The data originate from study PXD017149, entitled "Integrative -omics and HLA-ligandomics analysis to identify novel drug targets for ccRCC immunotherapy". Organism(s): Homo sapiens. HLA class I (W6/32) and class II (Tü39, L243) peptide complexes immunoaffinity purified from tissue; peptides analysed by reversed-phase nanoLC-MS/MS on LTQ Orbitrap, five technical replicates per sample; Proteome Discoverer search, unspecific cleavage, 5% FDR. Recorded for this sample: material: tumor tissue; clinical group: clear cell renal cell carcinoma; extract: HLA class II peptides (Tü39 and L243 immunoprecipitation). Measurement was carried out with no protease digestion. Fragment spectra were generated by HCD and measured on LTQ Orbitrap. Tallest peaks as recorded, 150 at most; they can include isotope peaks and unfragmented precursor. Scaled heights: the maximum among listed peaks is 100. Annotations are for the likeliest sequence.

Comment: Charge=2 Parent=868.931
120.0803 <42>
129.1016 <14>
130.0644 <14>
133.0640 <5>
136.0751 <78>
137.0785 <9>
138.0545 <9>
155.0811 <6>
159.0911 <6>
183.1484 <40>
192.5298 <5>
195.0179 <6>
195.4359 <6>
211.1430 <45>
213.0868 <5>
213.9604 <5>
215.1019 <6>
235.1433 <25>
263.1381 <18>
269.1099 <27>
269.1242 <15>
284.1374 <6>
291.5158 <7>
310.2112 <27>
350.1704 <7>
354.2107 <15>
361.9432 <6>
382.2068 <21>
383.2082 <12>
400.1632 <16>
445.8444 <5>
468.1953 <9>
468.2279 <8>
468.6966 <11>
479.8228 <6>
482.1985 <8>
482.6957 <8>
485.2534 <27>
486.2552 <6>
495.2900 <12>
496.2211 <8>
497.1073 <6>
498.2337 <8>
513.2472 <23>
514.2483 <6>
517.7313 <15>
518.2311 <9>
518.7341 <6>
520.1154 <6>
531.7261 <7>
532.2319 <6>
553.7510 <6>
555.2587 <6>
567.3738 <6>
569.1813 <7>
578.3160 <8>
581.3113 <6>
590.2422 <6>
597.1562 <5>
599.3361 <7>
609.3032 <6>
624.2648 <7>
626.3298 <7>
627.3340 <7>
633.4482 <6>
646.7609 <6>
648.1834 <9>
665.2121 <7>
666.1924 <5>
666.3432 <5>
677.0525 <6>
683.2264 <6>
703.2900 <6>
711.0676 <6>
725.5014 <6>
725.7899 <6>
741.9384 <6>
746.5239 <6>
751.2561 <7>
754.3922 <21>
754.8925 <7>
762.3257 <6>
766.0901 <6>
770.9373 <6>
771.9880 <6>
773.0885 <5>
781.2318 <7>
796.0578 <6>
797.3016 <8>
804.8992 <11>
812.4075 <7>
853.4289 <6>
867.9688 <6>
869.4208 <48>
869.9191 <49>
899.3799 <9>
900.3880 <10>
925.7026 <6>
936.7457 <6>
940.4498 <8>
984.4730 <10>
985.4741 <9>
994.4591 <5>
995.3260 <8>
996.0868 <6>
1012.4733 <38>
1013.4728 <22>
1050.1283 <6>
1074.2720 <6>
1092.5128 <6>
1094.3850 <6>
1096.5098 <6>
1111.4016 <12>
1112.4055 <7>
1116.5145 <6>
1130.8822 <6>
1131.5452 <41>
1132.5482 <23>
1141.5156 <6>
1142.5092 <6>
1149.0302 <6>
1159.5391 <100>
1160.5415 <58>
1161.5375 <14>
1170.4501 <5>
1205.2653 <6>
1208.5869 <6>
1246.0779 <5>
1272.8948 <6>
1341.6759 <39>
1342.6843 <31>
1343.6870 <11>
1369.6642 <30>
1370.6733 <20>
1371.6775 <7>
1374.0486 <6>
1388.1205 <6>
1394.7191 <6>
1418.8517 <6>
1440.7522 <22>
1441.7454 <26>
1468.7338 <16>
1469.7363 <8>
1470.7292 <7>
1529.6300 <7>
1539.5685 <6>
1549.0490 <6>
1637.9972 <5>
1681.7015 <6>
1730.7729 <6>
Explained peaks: 269.1099 = y2 +YS | 578.3160 = y5 +PIV | 899.3799 = b7 | 1012.4733 = b8 +L | 1159.5391 = b9 +F | 1369.6642 = b11 +PI | 1468.7338 = b12 +V | 350.1704 = y3-H2O | 994.4591 = b8-H2O | 498.2337 = b8-NH3(2+) | 1141.5156 = b9-H2O | 984.4730 = a8 | 1341.6759 = a11 | 310.2112 = internal PIV | 120.0803 = imm(F) | 136.0751 = imm(Y) | 137.0785 = imm(Y)+i | 985.4741 = a8+i | 1013.4728 = b8+i | 1142.5092 = b9-H2O+i | 1160.5415 = b9+i | 1161.5375 = b9+2i | 1342.6843 = a11+i | 1343.6870 = a11+2i | 1370.6733 = b11+i | 1371.6775 = b11+2i | 1469.7363 = b12+i | 1470.7292 = b12+2i
Sequences that fit:
#1 DSEFRYTLFPIVYS | fairly high
Elemental formula: C83H117N17O24
Calculated mass: 1735.8457 Da
Share of listed intensity explained: 35%
Bond coverage: 5 of 13
Measured neutral mass: 1735.847 Da